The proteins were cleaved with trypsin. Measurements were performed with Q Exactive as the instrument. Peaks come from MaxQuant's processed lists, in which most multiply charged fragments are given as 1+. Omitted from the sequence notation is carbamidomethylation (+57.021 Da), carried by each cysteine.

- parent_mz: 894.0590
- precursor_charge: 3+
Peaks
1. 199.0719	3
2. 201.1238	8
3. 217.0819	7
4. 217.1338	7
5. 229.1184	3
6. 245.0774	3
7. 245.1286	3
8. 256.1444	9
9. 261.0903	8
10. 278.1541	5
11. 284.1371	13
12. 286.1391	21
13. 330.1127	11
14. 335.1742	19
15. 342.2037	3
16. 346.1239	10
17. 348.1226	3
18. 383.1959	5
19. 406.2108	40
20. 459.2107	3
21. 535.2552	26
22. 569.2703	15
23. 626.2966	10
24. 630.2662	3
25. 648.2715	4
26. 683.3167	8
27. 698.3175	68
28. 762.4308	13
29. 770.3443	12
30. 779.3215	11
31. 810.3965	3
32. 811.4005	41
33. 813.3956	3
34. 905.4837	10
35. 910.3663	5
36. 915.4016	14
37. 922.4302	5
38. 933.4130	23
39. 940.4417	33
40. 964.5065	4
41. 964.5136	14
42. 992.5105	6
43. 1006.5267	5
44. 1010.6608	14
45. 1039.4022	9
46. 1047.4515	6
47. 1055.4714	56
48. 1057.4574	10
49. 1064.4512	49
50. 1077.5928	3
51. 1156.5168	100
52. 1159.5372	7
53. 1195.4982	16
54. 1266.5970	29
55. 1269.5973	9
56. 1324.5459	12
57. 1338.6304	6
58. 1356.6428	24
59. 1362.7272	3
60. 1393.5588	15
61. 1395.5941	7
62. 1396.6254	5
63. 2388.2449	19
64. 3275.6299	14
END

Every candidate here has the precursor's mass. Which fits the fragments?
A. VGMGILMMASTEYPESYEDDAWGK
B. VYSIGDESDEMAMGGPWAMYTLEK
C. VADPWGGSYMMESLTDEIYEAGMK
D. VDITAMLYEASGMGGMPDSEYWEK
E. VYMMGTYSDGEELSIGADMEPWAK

C - VADPWGGSYMMESLTDEIYEAGMK. Series b and y, matched ions: 0 for A, 1 for B, 21 for C, 0 for D and 0 for E.

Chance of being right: 99%
Assignments:
278.1541 → y2
335.1742 → y3
406.2108 → y4
535.2552 → y5
698.3175 → y6
811.4005 → y7
940.4417 → y8
1055.4714 → y9
1156.5168 → y10
1269.5973 → y11
1356.6428 → y12
286.1391 → b3
383.1959 → b4
569.2703 → b5
626.2966 → b6
683.3167 → b7
770.3443 → b8
933.4130 → b9
1064.4512 → b10
1195.4982 → b11
1324.5459 → b12
922.4302 → y8-H2O
1338.6304 → y12-H2O
1047.4515 → y19-H2O²⁺
915.4016 → b9-H2O
1393.5588 → b13-H2O
199.0719 → int(ES-H2O)
201.1238 → int(SL)
217.0819 → int(ES)
245.0774 → int(DE)
256.1444 → int(PW-CO)
261.0903 → int(ME)
284.1371 → int(PW)
330.1127 → int(MES-H2O)
346.1239 → int(TDE)
348.1226 → int(MES)
459.2107 → int(LTDE)